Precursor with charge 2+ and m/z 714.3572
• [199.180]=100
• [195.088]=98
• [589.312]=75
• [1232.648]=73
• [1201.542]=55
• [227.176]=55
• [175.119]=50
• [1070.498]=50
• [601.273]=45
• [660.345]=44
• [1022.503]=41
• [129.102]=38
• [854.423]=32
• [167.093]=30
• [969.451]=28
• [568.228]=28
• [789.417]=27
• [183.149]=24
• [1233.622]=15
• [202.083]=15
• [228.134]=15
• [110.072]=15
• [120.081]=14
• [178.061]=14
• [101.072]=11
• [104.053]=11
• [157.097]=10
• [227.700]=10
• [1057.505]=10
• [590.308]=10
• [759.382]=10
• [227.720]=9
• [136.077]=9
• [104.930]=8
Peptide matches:
#1 IIMTDGHAPGPYR	firm
Modifications: none | Molecular formula: C63H98N18O18S | Precursor error: -2.0 ppm | Bonds covered: 7 of 12 | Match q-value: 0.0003 | From protein: Peptidase, M13 (Neprilysin) family (MXAN_3440, Q1D6T6) | Residues: 669-681 | Protein's organism: Myxococcus xanthus | Observed mass: 1426.700 Da | Residues the ladder does not order: G6-H7, P9-Y12
Ion assignments:
104.053 immonium M
110.072 immonium H
136.077 immonium Y
167.093 internal-GH-CO
175.119 y1
195.088 internal-GH
199.180 a2
227.176 b2
589.312 y5
601.273 y11++
660.345 y6
854.423 y8
969.451 y9
1070.498 y10
1201.542 y11

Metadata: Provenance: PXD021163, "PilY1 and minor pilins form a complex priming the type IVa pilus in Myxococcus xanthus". Sampled organism(s): Myxococcus xanthus DK 1622. The sample: strain: DK1622 derivative. Enzymatic digestion was performed using trypsin. Mass spectrometer used: Q Exactive.